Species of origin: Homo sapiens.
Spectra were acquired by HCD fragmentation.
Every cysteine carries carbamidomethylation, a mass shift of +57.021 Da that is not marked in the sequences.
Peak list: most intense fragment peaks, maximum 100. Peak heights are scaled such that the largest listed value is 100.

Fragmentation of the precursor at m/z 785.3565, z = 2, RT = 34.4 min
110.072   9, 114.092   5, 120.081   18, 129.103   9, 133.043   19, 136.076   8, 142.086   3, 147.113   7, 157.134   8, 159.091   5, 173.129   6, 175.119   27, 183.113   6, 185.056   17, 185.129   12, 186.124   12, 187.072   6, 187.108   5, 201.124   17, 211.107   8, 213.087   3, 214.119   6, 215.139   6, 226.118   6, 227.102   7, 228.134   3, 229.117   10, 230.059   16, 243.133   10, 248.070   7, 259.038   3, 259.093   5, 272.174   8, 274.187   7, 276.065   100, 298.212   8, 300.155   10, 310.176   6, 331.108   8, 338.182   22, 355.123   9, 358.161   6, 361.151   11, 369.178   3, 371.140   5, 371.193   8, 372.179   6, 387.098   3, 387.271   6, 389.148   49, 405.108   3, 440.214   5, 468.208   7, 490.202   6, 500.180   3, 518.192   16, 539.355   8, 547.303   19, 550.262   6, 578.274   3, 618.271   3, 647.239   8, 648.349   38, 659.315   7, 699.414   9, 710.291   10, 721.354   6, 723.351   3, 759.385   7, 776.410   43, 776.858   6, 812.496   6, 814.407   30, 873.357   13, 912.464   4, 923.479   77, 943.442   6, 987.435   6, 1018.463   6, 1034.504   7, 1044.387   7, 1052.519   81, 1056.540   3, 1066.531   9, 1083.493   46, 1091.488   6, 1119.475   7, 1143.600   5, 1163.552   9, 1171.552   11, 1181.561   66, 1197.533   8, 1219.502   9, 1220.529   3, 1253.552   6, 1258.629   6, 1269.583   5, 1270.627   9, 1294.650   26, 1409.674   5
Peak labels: 175.119 (y1) | 274.187 (y2) | 387.271 (y3) | 547.303 (y4) | 648.349 (y5) | 776.410 (y6) | 923.479 (y7) | 1052.519 (y8) | 1181.561 (y9) | 1294.650 (y10) | 1409.674 (y11) | 276.065 (b2) | 389.148 (b3) | 518.192 (b4) | 647.239 (b5) | 759.385 (y6-NH3) | 1034.504 (y8-H2O) | 1163.552 (y9-H2O) | 371.140 (b3-H2O) | 500.180 (b4-H2O) | 133.043 (a1) | 248.070 (a2) | 361.151 (a3) | 201.124 (internal-DL-CO) | 215.139 (internal-LE-CO) | 229.117 (internal-DL) | 243.133 (internal-LE) | 259.093 (internal-EE) | 358.161 (internal-DLE) | 372.179 (internal-LEE) | 120.081 (imm F)
Best candidate: CDLEEFQTCLVR
Probability correct: 99%
Mods: only the fixed ones
Theoretical neutral mass: 1568.6963 Da
Precursor error: +1.4 ppm
Matched intensity: 57%
Source protein: Zinc phosphodiesterase ELAC protein 2 (ELAC2, Q9BQ52)
Species: Homo sapiens
Observed mass: 1568.698 Da
Order taken from the database: none